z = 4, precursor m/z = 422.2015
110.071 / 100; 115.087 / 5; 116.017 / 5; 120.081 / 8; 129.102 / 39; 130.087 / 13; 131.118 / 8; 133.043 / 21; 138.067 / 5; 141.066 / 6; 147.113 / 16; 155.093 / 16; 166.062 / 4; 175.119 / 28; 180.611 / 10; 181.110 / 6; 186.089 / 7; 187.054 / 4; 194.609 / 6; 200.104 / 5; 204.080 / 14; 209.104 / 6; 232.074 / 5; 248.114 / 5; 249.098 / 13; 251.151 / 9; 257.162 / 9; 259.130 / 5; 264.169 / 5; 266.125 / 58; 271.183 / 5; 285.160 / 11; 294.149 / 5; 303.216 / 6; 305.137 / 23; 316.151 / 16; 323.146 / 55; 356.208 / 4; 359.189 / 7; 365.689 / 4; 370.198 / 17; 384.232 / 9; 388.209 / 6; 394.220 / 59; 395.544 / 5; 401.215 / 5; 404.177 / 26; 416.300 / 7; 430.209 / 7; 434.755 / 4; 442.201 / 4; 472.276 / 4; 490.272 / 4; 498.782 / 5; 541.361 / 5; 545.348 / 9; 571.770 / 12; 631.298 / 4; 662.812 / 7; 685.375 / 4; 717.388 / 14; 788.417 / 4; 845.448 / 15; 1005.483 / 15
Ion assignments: y1 +R (175.119), y2 +K (303.216), y3 +L (416.300), y4 +E (545.348), y6 +GD (717.388), y7 +A (788.417), y8 +G (845.448), y9 +C(cam) (1005.483), y10(2+) +H (571.770), y4-H2O(2+) (264.169), y12-NH3(2+) (662.812), int GAG (186.089), Imm-H (110.071), Imm-C(cam) (133.043)
Top hit: IC(cam)AQAHC(cam)GAGDELKR 99%
Molecular formula: C67H112N24O23S2
Error: -0.3 ppm
Matched intensity: 30%
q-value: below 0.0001
Protein match: Erythroid differentiation-related factor 1 (EDRF1, Q3B7T1)
Residues: 912-926

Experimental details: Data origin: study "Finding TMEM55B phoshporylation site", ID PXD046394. Origin (species): Homo sapiens. Sample details: strain: U2OS; material: cells; genotype: TMEM55B wild type-GFP expression (adenovirus); treatment: sodium arsenite; dose: 300 µM; time: 2 h; extract: GFP pull-down, gel band, chymotrypsin digest. Instrument: Orbitrap Fusion Lumos; fragmentation: HCD.